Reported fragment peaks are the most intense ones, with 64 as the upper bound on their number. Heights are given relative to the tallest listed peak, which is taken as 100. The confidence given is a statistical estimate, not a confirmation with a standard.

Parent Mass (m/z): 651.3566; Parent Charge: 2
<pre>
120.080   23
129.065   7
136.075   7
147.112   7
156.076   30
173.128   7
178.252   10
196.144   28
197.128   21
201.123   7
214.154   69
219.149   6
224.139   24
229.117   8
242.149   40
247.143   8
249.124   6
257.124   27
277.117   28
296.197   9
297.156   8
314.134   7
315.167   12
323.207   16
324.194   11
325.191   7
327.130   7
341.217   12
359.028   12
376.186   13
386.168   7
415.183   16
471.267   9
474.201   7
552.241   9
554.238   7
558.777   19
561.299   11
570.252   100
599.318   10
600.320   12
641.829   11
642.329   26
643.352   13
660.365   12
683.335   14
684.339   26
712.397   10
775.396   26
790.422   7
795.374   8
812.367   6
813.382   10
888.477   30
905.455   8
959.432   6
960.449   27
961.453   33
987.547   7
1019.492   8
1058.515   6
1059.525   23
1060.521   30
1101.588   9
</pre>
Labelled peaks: {"561.299": "y5", "660.365": "y6 +V", "775.396": "y7 +D", "888.477": "y8 +L", "987.547": "y9 +V", "1101.588": "y10 +N", "201.123": "b2 +VT", "315.167": "b3 +N", "297.156": "b3-H2O", "173.128": "a2"}
What it could be:
* VTNVLDVVTEGR | highly likely
Modifications: none | Theoretical neutral mass: 1300.6987 Da | Error: -0.0 ppm | Measured neutral mass: 1300.699 Da

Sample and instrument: The sample was digested using trypsin. The experiment used HCD for fragmentation.